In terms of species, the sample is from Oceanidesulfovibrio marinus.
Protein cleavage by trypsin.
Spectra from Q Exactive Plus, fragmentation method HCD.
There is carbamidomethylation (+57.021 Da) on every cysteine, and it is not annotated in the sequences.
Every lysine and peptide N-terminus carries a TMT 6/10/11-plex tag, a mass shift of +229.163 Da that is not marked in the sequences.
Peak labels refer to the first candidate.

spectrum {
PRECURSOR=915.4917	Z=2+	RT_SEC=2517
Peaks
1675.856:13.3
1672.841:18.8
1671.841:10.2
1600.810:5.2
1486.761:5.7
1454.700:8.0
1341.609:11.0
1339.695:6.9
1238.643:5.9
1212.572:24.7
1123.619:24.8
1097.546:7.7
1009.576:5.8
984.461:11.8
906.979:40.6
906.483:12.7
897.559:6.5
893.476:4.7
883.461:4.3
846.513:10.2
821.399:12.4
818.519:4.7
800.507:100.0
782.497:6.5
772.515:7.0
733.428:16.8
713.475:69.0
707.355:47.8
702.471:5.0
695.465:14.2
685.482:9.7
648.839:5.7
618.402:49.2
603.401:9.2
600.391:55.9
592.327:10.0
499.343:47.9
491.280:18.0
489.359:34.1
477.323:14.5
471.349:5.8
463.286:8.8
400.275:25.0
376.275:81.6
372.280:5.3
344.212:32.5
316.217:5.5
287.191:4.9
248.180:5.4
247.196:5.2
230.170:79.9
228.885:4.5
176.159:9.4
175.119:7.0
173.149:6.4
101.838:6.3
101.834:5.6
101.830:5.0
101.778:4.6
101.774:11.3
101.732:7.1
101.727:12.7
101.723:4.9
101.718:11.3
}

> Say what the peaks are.
  230.170 intact tag
  316.217 a1
  344.212 b1
  376.275 y1
  463.286 a2
  471.349 y2-18
  489.359 y2
  491.280 b2
  592.327 b3
  600.391 y3-18
  618.402 y3
  707.355 b4
  733.428 y4
  821.399 b5
  846.513 y5
  906.483 precursor-18^2
  906.979 precursor-17^2
  984.461 b6
  1009.576 y6
  1097.546 b7
  1123.619 y7
  1212.572 b8
  1238.643 y8
  1339.695 y9
  1341.609 b9
  1454.700 b10
  1486.761 y10

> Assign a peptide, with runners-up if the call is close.
NFTDNYIDEIK - 0.99

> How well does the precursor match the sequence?
Error in ppm: +4.1 (calculated m/z 915.4879).

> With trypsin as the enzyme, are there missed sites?
No.

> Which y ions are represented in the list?
y1, y2, y3, y4, y5, y6, y7, y8, y9 and y10.

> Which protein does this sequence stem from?
Uncharacterized protein (DQK91_18545, A0A6P1ZD50), residues 203 to 213.